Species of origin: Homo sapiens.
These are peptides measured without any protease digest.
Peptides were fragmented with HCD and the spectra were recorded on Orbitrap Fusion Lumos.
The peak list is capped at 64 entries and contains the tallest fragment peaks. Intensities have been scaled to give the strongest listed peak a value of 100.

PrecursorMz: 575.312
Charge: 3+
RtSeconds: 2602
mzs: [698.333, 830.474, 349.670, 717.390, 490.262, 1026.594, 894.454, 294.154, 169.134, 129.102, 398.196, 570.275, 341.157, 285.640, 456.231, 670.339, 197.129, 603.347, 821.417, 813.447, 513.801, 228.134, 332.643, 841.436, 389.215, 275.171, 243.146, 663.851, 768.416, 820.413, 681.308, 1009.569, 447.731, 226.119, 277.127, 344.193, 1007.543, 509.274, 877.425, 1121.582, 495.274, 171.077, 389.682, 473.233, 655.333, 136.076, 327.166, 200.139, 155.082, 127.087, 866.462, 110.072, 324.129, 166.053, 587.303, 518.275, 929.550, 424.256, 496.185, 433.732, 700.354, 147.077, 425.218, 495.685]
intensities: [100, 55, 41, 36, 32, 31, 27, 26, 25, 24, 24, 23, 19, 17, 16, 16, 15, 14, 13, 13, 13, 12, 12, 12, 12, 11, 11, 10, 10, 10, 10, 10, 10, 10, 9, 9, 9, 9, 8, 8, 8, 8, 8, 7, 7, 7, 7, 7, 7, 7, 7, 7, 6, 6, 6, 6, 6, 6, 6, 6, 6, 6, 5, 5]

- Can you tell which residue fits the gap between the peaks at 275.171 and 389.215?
  gap=114.044; residue=asparagine (N); residue mass=114.043

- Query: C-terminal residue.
  Glutamine, i.e. Q.

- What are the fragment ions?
  698.333 = b6 | 830.474 = y7 | 349.670 = b6(2+) | 717.390 = y6 | 490.262 = y4 | 1026.594 = y9 | 894.454 = b8 | 169.134 = PV-28 internal | 398.196 = b7(2+) | 570.275 = b5 | 341.157 = b6-17(2+) | 285.640 = b5(2+) | 456.231 = b4 | 670.339 = a6 | 197.129 = PV internal | 603.347 = y5 | 813.447 = y7-17 | 513.801 = y9(2+) | 228.134 = LN internal | 389.215 = y3 | 275.171 = y2 | 243.146 = NK internal | 681.308 = b6-17 | 1009.569 = y9-17 | 447.731 = b8(2+) | 226.119 = QP internal | 277.127 = b5-17(2+) | 344.193 = TNK internal | 1007.543 = b9 | 877.425 = b8-17 | 1121.582 = b10 | 389.682 = b7-17(2+) | 473.233 = y4-17 | 200.139 = LN-28 internal | 866.462 = a8 | 929.550 = y8 | 424.256 = PVLN internal | 147.077 = y1

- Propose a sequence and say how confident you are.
  NRGQNQPVLNITNKQ
Posterior probability: 0.99

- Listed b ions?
  b4, b5, b6, b7, b8, b9 and b10.

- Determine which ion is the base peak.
  The peak at m/z 698.333 is b6: the first 6 residues (NRGQNQ), charge 1+.

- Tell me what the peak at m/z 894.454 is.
  Peak at m/z 894.454, assigned b8: the first 8 residues (NRGQNQPV), charge 1+.

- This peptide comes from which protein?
  Carbamoyl-phosphate synthase [ammonia], mitochondrial (CPS1, P31327), residues 315 to 329.